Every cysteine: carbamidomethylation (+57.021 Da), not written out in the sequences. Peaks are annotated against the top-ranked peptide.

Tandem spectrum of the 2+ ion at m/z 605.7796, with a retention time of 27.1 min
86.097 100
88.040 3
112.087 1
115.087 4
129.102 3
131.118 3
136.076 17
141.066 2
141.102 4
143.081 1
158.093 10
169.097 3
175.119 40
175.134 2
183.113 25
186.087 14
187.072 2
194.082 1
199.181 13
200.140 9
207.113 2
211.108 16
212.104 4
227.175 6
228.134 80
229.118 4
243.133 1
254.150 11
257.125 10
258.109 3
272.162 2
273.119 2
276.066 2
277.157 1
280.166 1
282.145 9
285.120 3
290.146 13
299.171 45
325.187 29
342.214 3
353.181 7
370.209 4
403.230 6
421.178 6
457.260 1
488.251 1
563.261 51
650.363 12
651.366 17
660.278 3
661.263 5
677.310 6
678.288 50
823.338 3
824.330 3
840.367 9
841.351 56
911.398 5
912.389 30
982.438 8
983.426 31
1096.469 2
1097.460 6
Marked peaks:
Imm-L/I 86.097
Imm-D 88.040
Imm-R-17 112.087
int. AA-28 115.087
Imm-Y 136.076
int. AA 143.081
y1-17 158.093
y1 175.119
int. NA 186.087
a2 200.140
b2-17 211.108
b2 228.134
int. ID 229.118
int. NAA 257.125
y2-17 273.119
int. N[Deamidated]C 276.066
b3-17 282.145
y2 290.146
b3 299.171
a4 342.214
b4-17 353.181
b4 370.209
y3 403.230
y6^2 421.178
y4 563.261
y5-18 660.278
y5-17 661.263
y5 678.288
y6-18 823.338
y6-17 824.330
y6 841.351
y7 912.389
y8 983.426
y9 1097.460
First choice: LNAAYN[Deamidated]CIDR
Reliability: confident, 99%
Molecular formula: C50H79N15O18S
Calculated mass: 1209.5448 Da
Bonds covered: 9 of 9
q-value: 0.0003
Taxon: Myxococcus xanthus
Order taken from the database: none

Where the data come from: The sample was sourced from Myxococcus xanthus DK 1622. Sample details: strain: DK1622 derivative. The proteins had been digested by trypsin. The peptides were measured on Q Exactive.